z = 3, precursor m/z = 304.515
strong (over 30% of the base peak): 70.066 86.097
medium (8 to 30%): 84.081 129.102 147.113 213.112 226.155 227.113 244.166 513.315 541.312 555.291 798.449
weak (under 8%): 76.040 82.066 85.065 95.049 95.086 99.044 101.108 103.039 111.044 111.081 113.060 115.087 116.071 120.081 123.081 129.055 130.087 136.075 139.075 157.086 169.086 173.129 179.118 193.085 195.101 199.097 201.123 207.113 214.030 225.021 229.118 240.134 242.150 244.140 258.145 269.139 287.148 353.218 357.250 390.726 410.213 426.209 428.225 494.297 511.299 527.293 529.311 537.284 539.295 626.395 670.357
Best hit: KIESGHIK (0.55)
Neutral mass: 910.523 Da
Identified fragments: 84.08: imm K-NH3 | 86.10: imm L/I | 101.11: a(1) | 129.10: y(1)-H2O | 130.09: y(1)-NH3 | 147.11: y(1) | 258.15: b(5)²⁺ | 353.22: b(3)-H2O | 541.31: y(5) | 670.36: y(6)

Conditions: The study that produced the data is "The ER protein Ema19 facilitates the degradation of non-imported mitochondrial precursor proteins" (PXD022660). Species in the dataset: Chlamydomonas reinhardtii and Saccharomyces cerevisiae. Experimental condition: material: cell lysate; medium: full medium with 2% glucose; extract: GFP-Trap co-immunoprecipitation, on-bead tryptic digest. Peptides were generated by digestion with trypsin. The instrument in this experiment was Q Exactive HF. Multiply charged fragments may be listed at their singly charged m/z, since the data were charge-deconvoluted.